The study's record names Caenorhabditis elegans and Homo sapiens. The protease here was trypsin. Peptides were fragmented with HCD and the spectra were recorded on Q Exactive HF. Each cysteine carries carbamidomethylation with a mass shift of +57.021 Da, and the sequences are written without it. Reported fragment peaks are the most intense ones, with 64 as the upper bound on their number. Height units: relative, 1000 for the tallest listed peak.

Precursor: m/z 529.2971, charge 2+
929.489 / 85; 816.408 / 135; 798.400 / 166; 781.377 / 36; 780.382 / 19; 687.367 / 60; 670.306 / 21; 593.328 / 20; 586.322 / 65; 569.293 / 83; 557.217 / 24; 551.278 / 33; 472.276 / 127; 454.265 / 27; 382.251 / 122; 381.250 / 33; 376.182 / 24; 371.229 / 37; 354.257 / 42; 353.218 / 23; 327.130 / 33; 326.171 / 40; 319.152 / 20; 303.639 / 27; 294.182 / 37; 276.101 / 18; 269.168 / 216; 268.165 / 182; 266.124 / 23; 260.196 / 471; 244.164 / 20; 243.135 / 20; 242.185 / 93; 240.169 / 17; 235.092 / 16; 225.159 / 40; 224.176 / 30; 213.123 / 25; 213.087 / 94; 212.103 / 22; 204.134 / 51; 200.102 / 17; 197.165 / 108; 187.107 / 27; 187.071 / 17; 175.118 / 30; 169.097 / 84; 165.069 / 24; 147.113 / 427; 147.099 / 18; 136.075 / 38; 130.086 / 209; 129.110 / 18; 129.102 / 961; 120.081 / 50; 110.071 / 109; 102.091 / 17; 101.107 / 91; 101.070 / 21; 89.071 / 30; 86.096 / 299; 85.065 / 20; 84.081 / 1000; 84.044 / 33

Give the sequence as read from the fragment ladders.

The neutral mass calculated from the precursor m/z 529.2971 and charge 2+ is 1056.580 Da.

y series, reading in from the C-terminus, initial value water plus a proton (19.018):
y1 147.113: +128.095 = K
y2 260.196: +113.083 = L/I
y? 687.367: +427.171 = a gap, left open
y? 816.408: +129.041 = E
y? 929.489: +113.081 = L/I
Subtracting the last y ion from MH+: 128.10 = K

b series, read from the N-terminus, starting from a proton (1.007):
b2 242.185: +241.178 = tentatively K + L/I, order unknown
b3 371.229: +129.044 = E
b4 472.276: +101.047 = T
b5 586.322: +114.046 = N
b7 798.400: +212.078 = tentatively D + P, order unknown
MH+ minus water minus the last b ion: 241.18 = tentatively K + L/I, order unknown

Combined: KLETN{212.078}LK. These steps give only the mass of each gap. Read L as L or I.

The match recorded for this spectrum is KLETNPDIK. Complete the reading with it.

212.078 Da is PD, whose residues add up to 212.080.
Peptide mass: 1056.582 Da (calculated).

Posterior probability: 99%
Peak assignments: y(1) = 147.113 | y(2) = 260.196 | y(6) = 687.367 | y(7) = 816.408 | y(8) = 929.489 | b(2) = 242.185 | b(3) = 371.229 | b(4) = 472.276 | b(5) = 586.322 | b(7) = 798.400 | y(1)-H2O = 129.102 | y(1)-NH3 = 130.086 | b(2)-H2O = 224.176 | b(2)-NH3 = 225.159 | b(3)-H2O = 353.218 | b(4)-H2O = 454.265 | b(5)-NH3 = 569.293 | b(7)-H2O = 780.382 | b(7)-NH3 = 781.377 | a(1) = 101.107 | int PDI = 326.171 | int NPD = 327.130 | E-H2O immonium = 84.044 | K-NH3 immonium = 84.081 | L/I immonium = 86.096